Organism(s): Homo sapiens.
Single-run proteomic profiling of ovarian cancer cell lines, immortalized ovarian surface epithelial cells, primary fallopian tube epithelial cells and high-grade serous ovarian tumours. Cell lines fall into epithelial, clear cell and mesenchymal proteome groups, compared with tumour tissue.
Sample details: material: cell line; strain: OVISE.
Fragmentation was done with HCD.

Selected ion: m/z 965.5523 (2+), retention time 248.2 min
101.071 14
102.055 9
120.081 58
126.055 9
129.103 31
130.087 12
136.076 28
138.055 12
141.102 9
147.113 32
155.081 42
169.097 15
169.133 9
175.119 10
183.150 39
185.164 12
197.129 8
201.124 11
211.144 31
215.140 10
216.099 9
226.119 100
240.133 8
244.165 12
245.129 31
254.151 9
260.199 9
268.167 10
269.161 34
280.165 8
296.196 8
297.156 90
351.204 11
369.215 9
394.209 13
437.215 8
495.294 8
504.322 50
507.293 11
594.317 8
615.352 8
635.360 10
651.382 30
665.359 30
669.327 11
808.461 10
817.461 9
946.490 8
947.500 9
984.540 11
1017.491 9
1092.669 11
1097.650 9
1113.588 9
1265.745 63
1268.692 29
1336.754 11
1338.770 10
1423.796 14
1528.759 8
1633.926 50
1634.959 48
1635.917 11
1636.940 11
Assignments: imm(F) = 120.081, y1-H2O = 129.103, y1-NH3 = 130.087, int AP-CO = 141.102, y1 = 147.113, b2 = 155.081, int AP = 169.097, int PL-CO = 183.150, int LS = 201.124, int PL = 211.144, b3 = 226.119, int AAP = 240.133, int FP = 245.129, y2 = 260.199, a4 = 269.161, b4 = 297.156, int APLS = 369.215, b5 = 394.209, y4 = 504.322, b6 = 507.293, b7 = 594.317, int PAFSLV = 615.352, y5 = 651.382, b8 = 665.359, y15-H2O^2 = 808.461, y15^2 = 817.461, y9 = 1097.650, y11 = 1265.745, y12 = 1336.754, y13 = 1423.796, y15 = 1633.926
Rank 1: PGAAPLSAPAFSLVFPFLK - 0.99
Modifications: none; Elemental formula: C96H144N20O22; Explained intensity: 69%; Bond coverage: 12 of 18; Protein: Stalled ribosome sensor GCN1 (GCN1, Q92616); Species: Homo sapiens